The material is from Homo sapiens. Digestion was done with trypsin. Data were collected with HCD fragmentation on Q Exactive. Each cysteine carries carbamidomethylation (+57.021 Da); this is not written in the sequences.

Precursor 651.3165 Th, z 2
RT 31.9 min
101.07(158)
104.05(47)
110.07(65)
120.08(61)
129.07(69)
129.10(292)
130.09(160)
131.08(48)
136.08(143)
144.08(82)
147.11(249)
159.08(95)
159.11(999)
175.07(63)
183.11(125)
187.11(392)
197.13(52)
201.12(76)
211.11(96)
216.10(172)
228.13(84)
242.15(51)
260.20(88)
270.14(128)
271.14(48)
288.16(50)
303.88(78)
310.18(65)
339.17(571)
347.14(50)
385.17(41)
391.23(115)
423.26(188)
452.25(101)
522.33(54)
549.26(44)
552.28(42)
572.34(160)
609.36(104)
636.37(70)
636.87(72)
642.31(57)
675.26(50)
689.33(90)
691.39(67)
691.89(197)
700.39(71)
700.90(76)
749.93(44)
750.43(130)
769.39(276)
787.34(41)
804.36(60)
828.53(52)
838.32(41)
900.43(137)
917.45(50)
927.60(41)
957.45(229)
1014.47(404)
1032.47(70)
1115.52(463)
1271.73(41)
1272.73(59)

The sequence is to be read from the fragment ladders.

With a charge of 2+, the precursor at m/z 651.3165 amounts to 1300.618 Da as a neutral molecule.

y-ion ladder, read starting at the C-terminus, from H2O plus a proton (19.018):
y1 147.11: +128.09 = K
y2 260.20: +113.09 = L/I
y3 423.26: +163.06 = Y
y4 522.33: +99.07 = V
y5 609.36: +87.03 = S
y6 769.39: +160.03 = C(+57.02)
y7 900.43: +131.04 = M
y8 957.45: +57.02 = G
y9 1014.47: +57.02 = G
y10 1115.52: +101.05 = T
The gap from the last y ion to the whole peptide (MH+) is 186.11, which corresponds to a mass that would fit S + V

Reading the b ions from the N-terminus, with a proton (1.007) as the start:
b2 187.11: +186.10 = a mass that would fit S + V
b3 288.16: +101.05 = T

Reading, N- to C-terminus: <186.10>TGGMCSVYLK (unresolved stretches are given as masses). L = Leu or Ile.

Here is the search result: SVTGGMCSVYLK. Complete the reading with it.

SV accounts for the 186.10 gap (calc. 186.100).
Its calculated mass is 1300.616 Da, and the precursor gives 1300.618.

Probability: 99%
Labelled peaks: imm M at 104.05, y1-H2O at 129.10, y1-NH3 at 130.09, int TG-CO at 131.08, imm Y at 136.08, y1 at 147.11, int TG at 159.08, a2 at 159.11, int VT-H2O at 183.11, b2 at 187.11, int VT at 201.12, int TGG at 216.10, y2 at 260.20, b3-H2O at 270.14, b3 at 288.16, int CSV at 347.14, y3 at 423.26, y4 at 522.33, y10-H2O²⁺ at 549.26, y5 at 609.36, precursor-H2O²⁺ at 642.31, b7-H2O at 675.26, y6 at 769.39, y7 at 900.43, y8 at 957.45, y9 at 1014.47, y10 at 1115.52